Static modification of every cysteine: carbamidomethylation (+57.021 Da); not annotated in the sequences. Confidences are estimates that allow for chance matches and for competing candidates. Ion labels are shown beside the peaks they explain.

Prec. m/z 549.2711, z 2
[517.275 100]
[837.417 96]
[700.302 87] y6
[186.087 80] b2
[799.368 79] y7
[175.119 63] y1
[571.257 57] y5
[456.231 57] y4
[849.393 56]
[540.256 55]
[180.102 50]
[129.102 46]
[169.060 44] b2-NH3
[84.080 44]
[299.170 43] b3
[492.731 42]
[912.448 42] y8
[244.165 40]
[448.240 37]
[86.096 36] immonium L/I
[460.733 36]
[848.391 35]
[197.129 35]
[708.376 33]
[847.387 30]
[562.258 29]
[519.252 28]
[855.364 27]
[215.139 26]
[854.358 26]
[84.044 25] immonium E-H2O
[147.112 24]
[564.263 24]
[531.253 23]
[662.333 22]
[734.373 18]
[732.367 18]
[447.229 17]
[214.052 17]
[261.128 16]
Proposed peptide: GQIVEN(deam)GSHR
ID confidence: 99%
Molecular formula: C44H72N16O17; Theoretical neutral mass: 1096.5261 Da; Error: +1.4 ppm; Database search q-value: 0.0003; Organism: Pisum sativum; Precursor neutral mass: 1096.528 Da

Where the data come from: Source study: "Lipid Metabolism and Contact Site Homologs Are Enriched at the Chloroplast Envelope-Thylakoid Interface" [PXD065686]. Sample source (organism): Lathyrus oleraceus. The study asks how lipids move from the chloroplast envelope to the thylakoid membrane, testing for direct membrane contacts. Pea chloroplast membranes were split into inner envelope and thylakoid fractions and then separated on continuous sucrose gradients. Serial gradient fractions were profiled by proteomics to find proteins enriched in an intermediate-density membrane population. Experimental condition: material: chloroplast membrane fraction; extract: sucrose gradient membrane fraction, in-gel tryptic digest. Digestion was done with trypsin. Source instrument: Orbitrap Eclipse.